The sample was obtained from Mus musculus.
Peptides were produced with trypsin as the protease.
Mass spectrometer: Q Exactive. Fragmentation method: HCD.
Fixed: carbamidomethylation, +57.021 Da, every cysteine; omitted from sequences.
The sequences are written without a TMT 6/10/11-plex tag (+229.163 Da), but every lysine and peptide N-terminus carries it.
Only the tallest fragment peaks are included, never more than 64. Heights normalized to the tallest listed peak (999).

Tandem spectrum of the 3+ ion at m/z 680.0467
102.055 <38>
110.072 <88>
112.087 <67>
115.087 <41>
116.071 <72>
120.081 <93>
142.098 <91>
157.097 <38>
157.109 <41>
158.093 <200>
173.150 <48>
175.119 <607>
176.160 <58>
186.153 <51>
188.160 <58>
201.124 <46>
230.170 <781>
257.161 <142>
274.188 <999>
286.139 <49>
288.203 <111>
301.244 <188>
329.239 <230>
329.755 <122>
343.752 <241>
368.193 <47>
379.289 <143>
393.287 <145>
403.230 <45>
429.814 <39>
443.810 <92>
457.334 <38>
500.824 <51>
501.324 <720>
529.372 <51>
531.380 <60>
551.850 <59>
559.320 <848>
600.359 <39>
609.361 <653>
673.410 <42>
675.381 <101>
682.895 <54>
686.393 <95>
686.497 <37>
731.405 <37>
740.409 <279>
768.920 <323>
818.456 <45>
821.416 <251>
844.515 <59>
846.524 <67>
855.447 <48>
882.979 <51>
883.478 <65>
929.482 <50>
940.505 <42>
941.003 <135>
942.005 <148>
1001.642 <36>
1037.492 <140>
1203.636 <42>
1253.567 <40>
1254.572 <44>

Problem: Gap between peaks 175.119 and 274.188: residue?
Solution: They sit 99.069 apart, and that matches valine (V) (residue mass 99.068).

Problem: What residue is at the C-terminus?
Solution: It is arginine (R).

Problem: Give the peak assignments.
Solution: 102.055 imm. E; 112.087 imm. R-NH3; 120.081 imm. F; 157.097 int. GV; 157.109 y_1-H2O; 158.093 y_1-NH3; 175.119 y_1; 201.124 int. VT; 230.170 whole tag; 257.161 y_2-NH3; 274.188 y_2; 286.139 int. GVE; 301.244 a_1; 329.239 b_1; 343.752 b_2^2; 393.287 b_3^2; 403.230 y_3; 443.810 b_4^2; 457.334 int. KV; 501.324 b_5^2; 551.850 b_6^2; 559.320 y_5; 600.359 b_7-H2O^2; 609.361 b_7^2; 673.410 int. KVTD; 682.895 b_8^2; 686.497 b_2; 731.405 b_9-H2O^2; 740.409 b_9^2; 768.920 b_10^2; 818.456 b_11^2; 821.416 y_7; 855.447 y_13^2; 882.979 b_12^2; 883.478 b_12^2 M+1; 1001.642 b_5; 1037.492 y_9; 1253.567 y_11; 1254.572 y_11 M+1

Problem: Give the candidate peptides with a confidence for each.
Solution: VKVTDTDFDGVEVR
Conf.: 0.99
Also possible: n/a

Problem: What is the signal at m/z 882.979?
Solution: Ion: b_12^2. m/z: 882.979. Corresponds to the first 12 residues (VKVTDTDFDGVE), charge 2+.

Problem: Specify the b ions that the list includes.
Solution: b1, b2, b3, b4, b5, b6, b7, b8, b9, b10, b11 and b12.

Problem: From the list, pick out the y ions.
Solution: y1, y2, y3, y5, y7, y9, y11 and y13.